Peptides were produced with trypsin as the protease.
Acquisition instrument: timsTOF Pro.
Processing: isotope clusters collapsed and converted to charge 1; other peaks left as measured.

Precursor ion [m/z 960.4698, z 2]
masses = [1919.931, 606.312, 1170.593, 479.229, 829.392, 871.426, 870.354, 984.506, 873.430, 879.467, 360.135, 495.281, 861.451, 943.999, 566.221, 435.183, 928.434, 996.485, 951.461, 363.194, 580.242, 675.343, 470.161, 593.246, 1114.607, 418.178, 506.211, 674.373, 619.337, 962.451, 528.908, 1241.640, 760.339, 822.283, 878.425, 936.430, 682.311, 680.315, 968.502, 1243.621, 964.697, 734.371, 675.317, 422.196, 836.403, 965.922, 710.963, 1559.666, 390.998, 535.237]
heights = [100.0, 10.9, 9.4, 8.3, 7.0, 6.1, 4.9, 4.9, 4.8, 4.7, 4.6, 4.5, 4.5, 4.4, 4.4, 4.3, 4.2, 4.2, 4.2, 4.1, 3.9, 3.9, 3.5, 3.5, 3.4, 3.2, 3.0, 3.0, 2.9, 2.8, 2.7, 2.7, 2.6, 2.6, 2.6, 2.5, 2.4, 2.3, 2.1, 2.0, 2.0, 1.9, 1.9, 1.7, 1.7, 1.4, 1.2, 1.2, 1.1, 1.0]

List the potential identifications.
#1 YVGDMLAWLHQATASEK (prob. 99%)

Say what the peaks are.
[(363.194, "y3"), (435.183, "b4"), (566.221, "b5"), (606.312, "y6"), (734.371, "y7"), (829.392, "y15^2"), (871.426, "y8"), (878.425, "b16-18^2"), (936.430, "b8"), (951.461, "parent-18^2"), (984.506, "y9"), (1170.593, "y10"), (1241.640, "y11"), (1919.931, "parent")]

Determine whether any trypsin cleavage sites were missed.
It has none.